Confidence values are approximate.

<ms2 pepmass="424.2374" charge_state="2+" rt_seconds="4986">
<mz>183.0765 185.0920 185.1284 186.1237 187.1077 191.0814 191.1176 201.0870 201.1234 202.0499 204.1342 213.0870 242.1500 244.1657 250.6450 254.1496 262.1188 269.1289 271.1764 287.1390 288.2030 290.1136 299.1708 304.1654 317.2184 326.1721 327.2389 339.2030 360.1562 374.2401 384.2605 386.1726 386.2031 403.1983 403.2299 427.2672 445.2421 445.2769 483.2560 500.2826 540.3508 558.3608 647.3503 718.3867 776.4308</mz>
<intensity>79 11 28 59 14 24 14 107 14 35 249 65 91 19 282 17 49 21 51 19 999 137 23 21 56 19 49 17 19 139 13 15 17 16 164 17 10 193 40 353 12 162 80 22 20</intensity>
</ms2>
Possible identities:
* AW[Dioxidation]IAGIGK (probable)
Theoretical neutral mass: 846.4600 Da; Error: +0.3 ppm; Intensity explained: 31%; Organism: Chlorobaculum tepidum; Order taken from the database: G7-K8
Peaks accounted for: 186.12 -> y2-H2O | 187.11 -> y2-NH3 | 204.13 -> y2 | 242.15 -> internal-IAG | 262.12 -> a2 | 290.11 -> b2 | 299.17 -> internal-AGIG | 317.22 -> y3 | 374.24 -> y4 | 403.20 -> b3 | 445.28 -> y5 | 558.36 -> y6 | 776.43 -> y7

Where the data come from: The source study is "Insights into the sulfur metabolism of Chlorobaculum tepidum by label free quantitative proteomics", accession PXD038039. Sample species: Chlorobaculum tepidum TLS. Recorded for this sample: material: whole cell lysate; time: 20 hours post incubation. Digestion: trypsin. Fragmentation was done with HCD.